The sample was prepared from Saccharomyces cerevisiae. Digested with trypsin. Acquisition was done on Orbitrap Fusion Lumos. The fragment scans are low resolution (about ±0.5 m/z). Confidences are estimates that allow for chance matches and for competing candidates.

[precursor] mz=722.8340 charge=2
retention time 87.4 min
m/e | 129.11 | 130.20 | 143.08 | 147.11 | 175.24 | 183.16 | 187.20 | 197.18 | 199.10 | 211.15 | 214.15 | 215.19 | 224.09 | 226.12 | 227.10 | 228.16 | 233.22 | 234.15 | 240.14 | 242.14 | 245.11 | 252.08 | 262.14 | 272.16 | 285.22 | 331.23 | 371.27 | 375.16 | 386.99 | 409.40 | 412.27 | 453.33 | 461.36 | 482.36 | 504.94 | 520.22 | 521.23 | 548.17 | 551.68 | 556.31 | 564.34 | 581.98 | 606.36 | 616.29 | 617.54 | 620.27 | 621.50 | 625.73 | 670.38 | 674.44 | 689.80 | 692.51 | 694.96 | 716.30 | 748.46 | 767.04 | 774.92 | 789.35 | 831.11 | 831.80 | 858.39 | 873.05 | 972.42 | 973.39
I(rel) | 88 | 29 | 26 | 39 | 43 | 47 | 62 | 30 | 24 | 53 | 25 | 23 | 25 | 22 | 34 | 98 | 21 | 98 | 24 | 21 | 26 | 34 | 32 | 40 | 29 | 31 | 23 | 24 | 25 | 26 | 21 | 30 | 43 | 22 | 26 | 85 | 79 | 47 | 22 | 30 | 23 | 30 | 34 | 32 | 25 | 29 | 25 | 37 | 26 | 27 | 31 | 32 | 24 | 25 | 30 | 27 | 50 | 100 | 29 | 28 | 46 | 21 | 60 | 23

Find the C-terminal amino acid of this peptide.
It is lysine (K).

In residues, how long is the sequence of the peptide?
It has 14 residues.

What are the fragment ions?
y9 = 789.35; b2 = 228.16; y2 = 234.15; y1-18 = 129.11; y11-98 = 972.42; b2-17 = 211.15; y6 = 548.17; y10-98 = 858.39; y5 = 461.36; y1 = 147.11; y8 = 692.51; b3 = 375.16; y11-98 13C = 973.39

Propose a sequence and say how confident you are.
  LNFNS(ph)PGSSGGISK	0.98

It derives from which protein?
FACT complex subunit SPT16 (SPT16, P32558), residues 594 to 607.

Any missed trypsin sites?
None present.

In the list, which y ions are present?
y1, y2, y5, y6, y8 and y9.